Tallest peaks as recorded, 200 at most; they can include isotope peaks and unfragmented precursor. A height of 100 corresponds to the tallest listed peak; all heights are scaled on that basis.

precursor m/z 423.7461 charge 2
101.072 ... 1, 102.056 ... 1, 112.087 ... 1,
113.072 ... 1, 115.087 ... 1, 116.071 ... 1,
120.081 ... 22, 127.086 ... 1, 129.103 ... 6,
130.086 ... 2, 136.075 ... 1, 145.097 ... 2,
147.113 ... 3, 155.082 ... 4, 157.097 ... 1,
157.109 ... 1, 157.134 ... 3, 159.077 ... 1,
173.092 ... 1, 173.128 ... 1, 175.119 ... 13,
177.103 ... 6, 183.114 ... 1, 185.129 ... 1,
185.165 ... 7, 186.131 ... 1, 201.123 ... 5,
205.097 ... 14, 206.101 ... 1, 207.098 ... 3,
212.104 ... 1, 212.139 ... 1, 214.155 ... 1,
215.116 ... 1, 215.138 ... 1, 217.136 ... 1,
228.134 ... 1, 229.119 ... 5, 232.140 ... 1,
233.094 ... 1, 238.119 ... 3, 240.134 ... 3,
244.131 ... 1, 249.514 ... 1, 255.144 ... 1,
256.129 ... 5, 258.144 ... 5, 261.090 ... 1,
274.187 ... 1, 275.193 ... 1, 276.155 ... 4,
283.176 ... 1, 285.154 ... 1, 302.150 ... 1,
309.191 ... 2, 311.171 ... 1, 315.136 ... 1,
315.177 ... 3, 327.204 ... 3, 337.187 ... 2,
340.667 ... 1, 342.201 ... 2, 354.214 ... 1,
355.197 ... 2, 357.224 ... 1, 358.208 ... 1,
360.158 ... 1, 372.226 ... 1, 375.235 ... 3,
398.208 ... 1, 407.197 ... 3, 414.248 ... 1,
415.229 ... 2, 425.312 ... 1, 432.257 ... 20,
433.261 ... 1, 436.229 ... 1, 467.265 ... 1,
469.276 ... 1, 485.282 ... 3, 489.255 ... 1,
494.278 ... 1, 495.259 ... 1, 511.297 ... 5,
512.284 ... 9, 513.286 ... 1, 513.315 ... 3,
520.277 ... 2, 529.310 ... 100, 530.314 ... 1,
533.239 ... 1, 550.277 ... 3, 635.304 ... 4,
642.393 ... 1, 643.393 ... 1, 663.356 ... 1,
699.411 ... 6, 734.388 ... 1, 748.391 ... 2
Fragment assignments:
175.119,y1
274.187,y2
375.235,y3
432.257,y4
529.310,y5
642.393,y6
699.411,y7
205.097,b2
157.109,y1-H2O
357.224,y3-H2O
358.208,y3-NH3
414.248,y4-H2O
511.297,y5-H2O
512.284,y5-NH3
177.103,a2
127.086,PG-CO internal
155.082,PG internal
159.077,GT internal
173.128,TV-CO internal
183.114,TV-H2O internal
201.123,TV internal
238.119,PGT-H2O internal
240.134,GTV-H2O internal
256.129,PGT internal
258.144,GTV internal
355.197,PGTV internal
112.087,immonium R-NH3
120.081,immonium F
206.101,b2 M+1
275.193,y2 M+1
433.261,y4 M+1
513.286,y5-NH3 M+1
530.314,y5 M+1
643.393,y6 M+1
Candidate: FGIPGTVR [very strong, 99%]
Calculated monoisotopic mass: 845.4759 Da
Precursor mass error: +2.0 ppm
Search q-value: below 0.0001
Protein: Large ribosomal subunit protein uL2 (rplB, A0A0B7GXP4)
Residues: 72-79
Precursor neutral mass: 845.478 Da
Order not shown by the fragments: none

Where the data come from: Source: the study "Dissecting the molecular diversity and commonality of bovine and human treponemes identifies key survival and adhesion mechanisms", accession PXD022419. Sample conditions: material: cell pellet. Proteolysis: trypsin. Data acquired on Q Exactive.